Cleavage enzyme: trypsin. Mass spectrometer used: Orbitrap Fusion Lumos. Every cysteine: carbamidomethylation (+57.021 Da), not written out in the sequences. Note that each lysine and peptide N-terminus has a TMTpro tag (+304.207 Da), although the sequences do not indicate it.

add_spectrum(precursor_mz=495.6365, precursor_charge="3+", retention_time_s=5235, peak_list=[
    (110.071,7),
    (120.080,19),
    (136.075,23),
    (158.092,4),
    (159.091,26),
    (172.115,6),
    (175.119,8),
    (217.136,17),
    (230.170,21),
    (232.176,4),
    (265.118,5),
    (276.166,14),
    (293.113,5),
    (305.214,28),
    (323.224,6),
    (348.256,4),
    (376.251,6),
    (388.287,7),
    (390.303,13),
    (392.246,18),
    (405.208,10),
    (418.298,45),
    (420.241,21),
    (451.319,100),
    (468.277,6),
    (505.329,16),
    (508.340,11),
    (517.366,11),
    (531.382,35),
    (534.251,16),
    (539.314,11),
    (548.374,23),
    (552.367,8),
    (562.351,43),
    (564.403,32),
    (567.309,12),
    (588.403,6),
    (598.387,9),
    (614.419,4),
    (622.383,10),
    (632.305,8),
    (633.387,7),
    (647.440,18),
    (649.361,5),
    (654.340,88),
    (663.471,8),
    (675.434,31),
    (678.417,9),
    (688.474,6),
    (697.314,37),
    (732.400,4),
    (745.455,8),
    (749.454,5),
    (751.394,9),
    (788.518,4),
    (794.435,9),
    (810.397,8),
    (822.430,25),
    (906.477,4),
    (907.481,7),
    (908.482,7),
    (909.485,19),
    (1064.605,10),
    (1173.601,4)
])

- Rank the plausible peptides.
  SFDPAVLK
Chance of being right: 99%
Next best: n/a

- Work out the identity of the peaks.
  120.08  immonium F
305.21  intact tag
392.25  b1
451.32  y1
539.31  b2
564.40  y2
654.34  b3
663.47  y3
751.39  b4
794.44  a5
822.43  b5